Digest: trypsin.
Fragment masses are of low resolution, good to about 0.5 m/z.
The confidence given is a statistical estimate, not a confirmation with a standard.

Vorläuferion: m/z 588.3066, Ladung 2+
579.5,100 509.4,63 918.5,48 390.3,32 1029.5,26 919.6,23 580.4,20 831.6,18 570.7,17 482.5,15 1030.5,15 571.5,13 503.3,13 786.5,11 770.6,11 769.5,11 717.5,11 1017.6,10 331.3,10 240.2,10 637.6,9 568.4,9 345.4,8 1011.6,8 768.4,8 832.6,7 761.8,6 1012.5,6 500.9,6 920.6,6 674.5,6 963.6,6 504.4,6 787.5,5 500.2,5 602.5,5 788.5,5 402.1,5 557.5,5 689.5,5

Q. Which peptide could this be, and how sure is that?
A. GTVSNDVLGWK
Confidence: almost certain, 99%
Alternatives: none in contention

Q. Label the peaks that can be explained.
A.
b3-H2O	240.2
b4	345.4
y3	390.3
y4	503.3
y4 isotope	504.4
y9++	509.4
precursor-H2O++	579.5
y5	602.5
y6	717.5
b8-H2O	768.4
b8-NH3	769.5
b8	786.5
b8 isotope	787.5
y7	831.6
y7 isotope	832.6
y8	918.5
y8 isotope	919.6
b10-H2O	1011.6
y9	1017.6
b10	1029.5
b10 isotope	1030.5